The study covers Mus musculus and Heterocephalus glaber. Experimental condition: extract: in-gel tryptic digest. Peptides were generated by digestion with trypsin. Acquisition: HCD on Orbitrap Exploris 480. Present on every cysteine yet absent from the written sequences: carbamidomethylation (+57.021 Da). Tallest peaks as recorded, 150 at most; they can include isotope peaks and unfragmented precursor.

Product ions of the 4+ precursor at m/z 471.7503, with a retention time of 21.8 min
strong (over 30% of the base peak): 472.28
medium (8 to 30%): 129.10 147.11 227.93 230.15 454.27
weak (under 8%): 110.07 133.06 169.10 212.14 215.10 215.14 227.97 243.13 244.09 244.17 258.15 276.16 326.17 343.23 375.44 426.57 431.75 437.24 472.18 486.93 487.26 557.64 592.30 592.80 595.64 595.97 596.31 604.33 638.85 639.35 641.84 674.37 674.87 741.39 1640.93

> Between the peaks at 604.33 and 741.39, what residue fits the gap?
Difference 137.06, in line with histidine (H) (residue mass 137.06).

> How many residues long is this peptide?
17 amino acid residues.

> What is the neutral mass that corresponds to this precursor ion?
Neutral mass = 4 × (m/z − 1.00728) = 1882.972 Da.

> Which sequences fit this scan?
#1 VDSTAKVAEIEHAEKEK | 0.99

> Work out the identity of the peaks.
- 110.07: imm. H
- 129.10: y1-H2O
- 147.11: y1
- 215.10: b2
- 258.15: y2-H2O
- 276.16: y2
- 592.30: y10++
- 592.80: y10++ 13C
- 595.64: y16+++
- 595.97: y16+++ 13C
- 596.31: y16+++ 13C2
- 604.33: y5
- 641.84: y11++
- 741.39: y6

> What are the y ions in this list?
y1, y2, y5, y6, y10, y11 and y16.